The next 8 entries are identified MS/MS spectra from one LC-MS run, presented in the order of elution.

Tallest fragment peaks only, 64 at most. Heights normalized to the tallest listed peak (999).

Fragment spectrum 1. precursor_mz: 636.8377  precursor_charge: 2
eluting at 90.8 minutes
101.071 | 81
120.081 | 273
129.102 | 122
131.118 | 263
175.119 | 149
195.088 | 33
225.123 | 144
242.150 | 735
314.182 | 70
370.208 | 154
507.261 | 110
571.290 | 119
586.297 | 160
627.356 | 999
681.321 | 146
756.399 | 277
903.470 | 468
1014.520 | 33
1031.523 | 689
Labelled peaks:
175.12 y1
627.36 y7
314.18 y7++
756.40 y8
903.47 y9
1031.52 y10
242.15 b2
370.21 b3
507.26 y10-H2O++
571.29 y11-H2O++
225.12 b2-NH3
101.07 immonium Q
120.08 immonium F
Leading candidate: IQQFEPAGVGAR (0.90)
Molecular formula: C56H89N17O17
Cleavages seen: 5 of 11

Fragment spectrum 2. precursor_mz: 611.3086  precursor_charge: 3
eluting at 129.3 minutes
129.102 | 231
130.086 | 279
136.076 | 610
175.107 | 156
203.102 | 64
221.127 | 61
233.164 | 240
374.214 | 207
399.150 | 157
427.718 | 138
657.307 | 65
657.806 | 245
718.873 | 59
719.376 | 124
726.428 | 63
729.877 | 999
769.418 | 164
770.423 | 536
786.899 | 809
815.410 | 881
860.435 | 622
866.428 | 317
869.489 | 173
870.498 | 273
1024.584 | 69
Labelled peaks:
374.21 y3
729.88 y12++
786.90 y13++
815.41 y14++
203.10 b2
175.11 a2
Leading candidate: TTGNPVRPELFMDAQR (0.90)
Molecular formula: C78H126N24O25S
Cleavages seen: 4 of 15

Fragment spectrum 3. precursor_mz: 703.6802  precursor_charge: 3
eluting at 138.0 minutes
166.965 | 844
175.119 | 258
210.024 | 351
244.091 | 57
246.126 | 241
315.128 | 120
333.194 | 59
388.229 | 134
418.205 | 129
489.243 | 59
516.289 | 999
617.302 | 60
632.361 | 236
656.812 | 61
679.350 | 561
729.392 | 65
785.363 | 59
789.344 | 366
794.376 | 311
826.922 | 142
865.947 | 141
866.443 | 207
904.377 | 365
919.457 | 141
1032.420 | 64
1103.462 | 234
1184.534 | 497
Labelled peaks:
175.12 y1
388.23 y4
516.29 y6
679.35 y7
794.38 y8
1184.53 y12
656.81 y13++
826.92 y16++
919.46 y18++
244.09 int(EN)
315.13 int(AEN)
Leading candidate: AAENALNLKGADFDYGAAAAR (0.90)
Molecular formula: C91H141N27O31
Cleavages seen: 9 of 20

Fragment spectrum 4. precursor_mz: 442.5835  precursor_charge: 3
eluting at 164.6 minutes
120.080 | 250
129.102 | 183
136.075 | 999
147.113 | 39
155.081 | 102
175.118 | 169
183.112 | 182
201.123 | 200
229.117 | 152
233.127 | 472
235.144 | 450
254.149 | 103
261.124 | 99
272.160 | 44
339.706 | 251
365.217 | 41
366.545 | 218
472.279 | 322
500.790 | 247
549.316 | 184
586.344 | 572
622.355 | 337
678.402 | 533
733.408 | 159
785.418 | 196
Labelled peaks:
175.12 y1
586.34 y4
733.41 y5
472.28 y7++
500.79 y8++
549.32 y9++
366.55 y9+++
229.12 b2
201.12 a2
365.22 int(PGPL)
120.08 immonium F
Leading candidate: LDPGPLFPWKR (0.99)
Molecular formula: C65H96N16O14
Cleavages seen: 6 of 10

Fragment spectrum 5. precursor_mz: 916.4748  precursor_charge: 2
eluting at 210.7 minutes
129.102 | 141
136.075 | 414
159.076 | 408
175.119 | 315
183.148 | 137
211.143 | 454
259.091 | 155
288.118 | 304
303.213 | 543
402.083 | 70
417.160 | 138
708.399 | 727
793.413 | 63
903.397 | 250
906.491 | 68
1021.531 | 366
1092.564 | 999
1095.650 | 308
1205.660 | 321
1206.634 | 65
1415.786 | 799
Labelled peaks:
175.12 y1
303.21 y2
793.41 y6
906.49 y7
1021.53 y8
1092.56 y9
1205.66 y10
1415.79 y12
708.40 y12++
159.08 b2
288.12 b3
417.16 b4
183.15 int(PL-CO)
211.14 int(PL)
259.09 int(EE)
Leading candidate: SAEEPLIADLFEVDKR (0.99)
Molecular formula: C81H130N20O28
Cleavages seen: 10 of 15

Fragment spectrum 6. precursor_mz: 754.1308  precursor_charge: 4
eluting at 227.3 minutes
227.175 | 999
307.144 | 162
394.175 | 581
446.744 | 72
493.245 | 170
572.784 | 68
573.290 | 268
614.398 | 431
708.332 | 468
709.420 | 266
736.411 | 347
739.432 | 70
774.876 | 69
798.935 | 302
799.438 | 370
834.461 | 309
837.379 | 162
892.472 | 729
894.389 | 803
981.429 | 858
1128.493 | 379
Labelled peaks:
307.14 y2
394.18 y3
493.25 y4
708.33 y6
837.38 y7
894.39 y8
981.43 y9
1128.49 y10
227.18 b2
798.94 b15++
834.46 b16++
799.44 b15++ 13C
Leading candidate: LLVDGQASRPLLAFDAFAFSGESQVSC[+57.0215]K (0.90)
Molecular formula: C134H209N35O42S
Cleavages seen: 11 of 27

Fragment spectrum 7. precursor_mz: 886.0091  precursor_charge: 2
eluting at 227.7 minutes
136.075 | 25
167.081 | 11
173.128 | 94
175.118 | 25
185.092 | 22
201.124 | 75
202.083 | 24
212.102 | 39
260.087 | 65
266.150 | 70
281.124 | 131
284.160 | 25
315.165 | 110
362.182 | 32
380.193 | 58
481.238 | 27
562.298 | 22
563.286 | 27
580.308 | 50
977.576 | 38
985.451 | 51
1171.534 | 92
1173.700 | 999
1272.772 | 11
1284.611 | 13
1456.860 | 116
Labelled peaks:
175.12 y1
977.58 y9
1173.70 y11
1272.77 y12
1456.86 y14
201.12 b2
315.17 b3
481.24 b5-H2O
580.31 b6-H2O
173.13 a2
167.08 int(PS-H2O)
185.09 int(PS)
212.10 int(NP)
266.15 int(PSV-H2O)
284.16 int(PSV)
Leading candidate: SINPSVPVSAVLIFTAR (0.90)
Molecular formula: C81H135N21O23
Cleavages seen: 6 of 16

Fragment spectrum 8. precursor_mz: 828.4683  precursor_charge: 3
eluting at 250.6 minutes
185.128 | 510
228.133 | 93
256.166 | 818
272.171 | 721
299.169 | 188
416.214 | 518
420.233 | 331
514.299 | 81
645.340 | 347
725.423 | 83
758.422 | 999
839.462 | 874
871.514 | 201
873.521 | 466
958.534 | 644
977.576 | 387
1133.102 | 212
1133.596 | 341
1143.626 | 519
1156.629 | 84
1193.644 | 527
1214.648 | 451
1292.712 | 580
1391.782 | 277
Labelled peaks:
272.17 y2
514.30 y4
645.34 y5
758.42 y6
871.51 y7
958.53 y8
1143.63 y10
1214.65 y11
873.52 b8
1156.63 b10
185.13 int(LA)
Leading candidate: VPLALLHEPWLAGQSILMLEPR (0.90)
Molecular formula: C116H187N29O29S
Cleavages seen: 10 of 21

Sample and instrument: organism=Pseudomonas putida KT2440. Conditions of this sample: strain: PaW85 (KT2440 isogenic); material: whole cells; genotype: wild type; medium: M9 glucose + casamino acids; time: mid-log phase. Digestion protease: trypsin. Run on LTQ Orbitrap XL.